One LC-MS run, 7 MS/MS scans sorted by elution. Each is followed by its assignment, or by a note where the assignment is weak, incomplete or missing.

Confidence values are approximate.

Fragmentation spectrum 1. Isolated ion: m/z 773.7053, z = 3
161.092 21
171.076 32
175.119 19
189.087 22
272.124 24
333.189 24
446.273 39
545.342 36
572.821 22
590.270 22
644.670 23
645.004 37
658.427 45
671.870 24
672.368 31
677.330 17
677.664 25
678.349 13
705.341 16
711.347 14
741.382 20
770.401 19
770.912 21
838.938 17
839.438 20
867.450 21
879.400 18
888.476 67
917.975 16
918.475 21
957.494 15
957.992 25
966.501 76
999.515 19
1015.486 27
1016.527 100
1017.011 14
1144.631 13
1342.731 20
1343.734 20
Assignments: y1 +R at 175.12, y3 +SA at 333.19, y4 +I at 446.27, y5 +V at 545.34, y6 +L at 658.43, y8 +DD at 888.48, y9 +Q at 1016.53, y10 +K at 1144.63, y10(2+) at 572.82, y12 +PT at 1342.73, y12(2+) at 671.87, y19(2+) at 1015.49, y19(3+) at 677.33, b2 +TS at 189.09, y9-NH3 at 999.52, y15-H3PO4(2+) at 770.40, y16-H3PO4(2+) at 838.94, y17-H3PO4(2+) at 867.45, y18-H3PO4(2+) at 917.98, y19-H3PO4(2+) at 966.50, y20-H3PO4(2+) at 1017.01, b2-H2O at 171.08, b3-H2O at 272.12, b10-H3PO4 at 879.40, a2 at 161.09, y12(2+) iso1 at 672.37, y19(3+) iso1 at 677.66, y16-H3PO4(2+) iso1 at 839.44, y18-H3PO4(2+) iso1 at 918.48, y12 iso1 at 1343.73
What it could be:
#1 TSTPTGHGAS[Phospho]PTKQDDLVISAR | almost certain, 99%
Measured neutral mass: 2318.094 Da

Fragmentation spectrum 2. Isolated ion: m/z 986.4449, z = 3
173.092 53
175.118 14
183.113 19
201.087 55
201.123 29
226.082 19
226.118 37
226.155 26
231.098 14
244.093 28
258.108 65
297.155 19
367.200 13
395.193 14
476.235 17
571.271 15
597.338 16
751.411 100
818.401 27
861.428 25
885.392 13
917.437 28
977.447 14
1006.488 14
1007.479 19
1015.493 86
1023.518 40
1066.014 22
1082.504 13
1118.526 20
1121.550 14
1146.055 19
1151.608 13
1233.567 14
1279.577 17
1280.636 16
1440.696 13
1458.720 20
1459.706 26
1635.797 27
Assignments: y1 +R at 175.12, y5 at 597.34, y7 +PG at 751.41, y10 +GSQ at 1023.52, y11 +K at 1151.61, y12 +E at 1280.64, y15 +PEE at 1635.80, y15(2+) at 818.40, y7-H2O(2+) at 367.20, y10-NH3 at 1006.49, y17-H3PO4(2+) at 917.44, y19-H3PO4(2+) at 1015.49, y20-H3PO4(2+) at 1066.01, a2 at 201.12, internal EN-H2O at 226.08, internal QP at 226.12, internal EN at 244.09, internal EQ at 258.11
What it could be:
#1 EVENEQTPVS[Phospho]EPEEEKGSQPGPPVER | highly likely, 90%
Measured neutral mass: 2956.313 Da

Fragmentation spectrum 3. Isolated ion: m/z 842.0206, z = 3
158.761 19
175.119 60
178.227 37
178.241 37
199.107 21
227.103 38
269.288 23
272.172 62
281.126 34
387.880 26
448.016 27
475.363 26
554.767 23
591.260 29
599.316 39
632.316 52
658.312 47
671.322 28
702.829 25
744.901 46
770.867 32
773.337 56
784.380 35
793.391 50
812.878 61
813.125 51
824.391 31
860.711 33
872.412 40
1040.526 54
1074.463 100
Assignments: y1 +R at 175.12, y2 +P at 272.17, y5 +QEE at 658.31, y6 +D at 773.34, y7 +V at 872.41, y9 +SD at 1074.46, b5 at 591.26
What it could be:
#1 SSC[Carbamidomethyl]KQPGMGPGS[Phospho]PVSDVDQEEPR | more likely than not, 80%
#2 S[Phospho]SC[Carbamidomethyl]KQPGMGPGSPVSDVDQEEPR | less likely, 5%
Measured neutral mass: 2523.040 Da

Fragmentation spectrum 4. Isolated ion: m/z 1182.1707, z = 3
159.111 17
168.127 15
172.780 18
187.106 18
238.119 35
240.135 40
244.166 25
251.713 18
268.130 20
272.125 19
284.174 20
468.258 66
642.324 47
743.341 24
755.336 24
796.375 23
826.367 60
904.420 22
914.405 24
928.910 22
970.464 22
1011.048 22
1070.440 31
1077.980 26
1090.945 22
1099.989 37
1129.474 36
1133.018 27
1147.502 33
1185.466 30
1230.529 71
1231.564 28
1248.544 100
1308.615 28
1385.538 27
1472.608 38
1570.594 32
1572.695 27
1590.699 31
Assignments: y2 +HK at 284.17, y4 +PS at 468.26, y6 +SS at 642.32, y14 at 1570.59, b8 at 755.34, b9 +A at 826.37, b12 +SSF at 1147.50, b13 +T at 1248.54, b17 at 1590.70, y10-H3PO4 at 1070.44, y11-H3PO4 at 1185.47, y14-H3PO4 at 1472.61, y18-H3PO4(2+) at 928.91, y22-H3PO4(2+) at 1099.99, b12-H2O at 1129.47, b13-H2O at 1230.53, b16-H2O(2+) at 743.34, b17-H2O at 1572.70, internal SSP at 272.13
What it could be:
#1 GEGSSSLHASSFTPGTSPTSVSSLDEDS[Phospho]DSSPSHK | more likely than not, 70%
#2 GEGSSSLHASSFTPGTSPTSVSSLDEDSDSS[Phospho]PSHK | less likely, 15%
Measured neutral mass: 3543.490 Da

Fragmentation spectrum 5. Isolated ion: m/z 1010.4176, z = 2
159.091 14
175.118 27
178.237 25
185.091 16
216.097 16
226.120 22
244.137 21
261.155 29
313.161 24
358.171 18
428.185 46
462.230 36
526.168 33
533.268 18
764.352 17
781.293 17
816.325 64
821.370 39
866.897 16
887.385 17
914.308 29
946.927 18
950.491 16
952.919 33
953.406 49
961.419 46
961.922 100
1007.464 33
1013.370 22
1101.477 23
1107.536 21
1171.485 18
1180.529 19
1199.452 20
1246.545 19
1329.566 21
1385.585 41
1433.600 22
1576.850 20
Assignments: y2 +NK at 261.16, y4 +SN at 462.23, y5 +A at 533.27, y8 +SGS at 764.35, y9 +G at 821.37, y10 +W at 1007.46, b2 +RS at 244.14, b4 +S[Phospho]D at 526.17, b7 +SWD at 914.31, b8 +V at 1013.37, b9 +W at 1199.45, y3-NH3 at 358.17, b3-H3PO4 at 313.16, b4-H3PO4 at 428.19, b7-H3PO4 at 816.33, b9-H3PO4 at 1101.48, prec-H3PO4(2+) at 961.42, internal GSA at 216.10, imm W at 159.09, prec-H3PO4(2+) iso1 at 961.92
What it could be:
#1 RSS[Phospho]DSWDVWGSGSASNNK | about even, 55%
#2 RS[Phospho]SDSWDVWGSGSASNNK | about even, 40%
Measured neutral mass: 2018.821 Da

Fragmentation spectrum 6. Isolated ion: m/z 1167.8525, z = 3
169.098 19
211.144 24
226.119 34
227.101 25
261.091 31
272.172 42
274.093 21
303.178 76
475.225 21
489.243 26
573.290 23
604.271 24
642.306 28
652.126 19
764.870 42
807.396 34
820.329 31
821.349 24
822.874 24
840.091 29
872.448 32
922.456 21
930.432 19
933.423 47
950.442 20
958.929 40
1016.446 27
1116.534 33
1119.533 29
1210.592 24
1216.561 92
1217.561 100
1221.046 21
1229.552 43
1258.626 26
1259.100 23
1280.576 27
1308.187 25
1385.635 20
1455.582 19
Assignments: y2 +QR at 303.18, y4 +AD at 489.24, y5 +D at 604.27, y7 +TD at 820.33, y8 +L at 933.42, y10 +PW at 1216.56, b6 at 642.31, b2-NH3 at 169.10, b15-NH3(2+) at 821.35, b18-H3PO4(2+) at 922.46, y10 iso1 at 1217.56
What it could be:
#1 GKETPEPLVEEGPQS[Phospho]PEGESQPWLTDDADQR | about even, 45%
#2 GKET[Phospho]PEPLVEEGPQSPEGESQPWLTDDADQR | less likely, 25%
#3 GKETPEPLVEEGPQSPEGES[Phospho]QPWLTDDADQR | less likely, 20%
Measured neutral mass: 3500.536 Da

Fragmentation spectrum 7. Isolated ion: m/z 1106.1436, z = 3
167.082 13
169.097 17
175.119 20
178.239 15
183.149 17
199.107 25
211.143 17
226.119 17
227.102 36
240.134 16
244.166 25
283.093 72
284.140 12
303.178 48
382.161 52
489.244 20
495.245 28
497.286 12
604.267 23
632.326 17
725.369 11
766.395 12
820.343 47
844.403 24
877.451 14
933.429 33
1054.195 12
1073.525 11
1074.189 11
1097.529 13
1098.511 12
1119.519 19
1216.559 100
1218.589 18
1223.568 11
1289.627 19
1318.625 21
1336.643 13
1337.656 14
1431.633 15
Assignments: y1 +R at 175.12, y2 +Q at 303.18, y4 +AD at 489.24, y5 +D at 604.27, y7 +TD at 820.34, y8 +L at 933.43, y9 +W at 1119.52, y10 +P at 1216.56, y12 +SQ at 1431.63, b7 at 766.40
What it could be:
#1 ETPEPLVEEGPQS[Phospho]PEGESQPWLTDDADQR | about even, 60%
#2 ET[Phospho]PEPLVEEGPQSPEGESQPWLTDDADQR | less likely, 25%
Measured neutral mass: 3315.409 Da

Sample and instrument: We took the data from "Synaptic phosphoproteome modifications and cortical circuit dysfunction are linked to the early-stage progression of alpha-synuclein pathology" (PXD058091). Organism(s): Mus musculus. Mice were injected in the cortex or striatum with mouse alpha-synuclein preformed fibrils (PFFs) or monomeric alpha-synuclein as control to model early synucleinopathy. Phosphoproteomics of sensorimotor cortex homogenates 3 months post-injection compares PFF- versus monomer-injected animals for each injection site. Sample conditions: strain: C57; material: sensorimotor cortex homogenate; treatment: alpha-synuclein preformed fibrils; time: 3 months post-injection; extract: phosphopeptide enrichment (PolyMAC). Cleaved with trypsin. Fragment spectra were generated by HCD and measured on Orbitrap Fusion Lumos.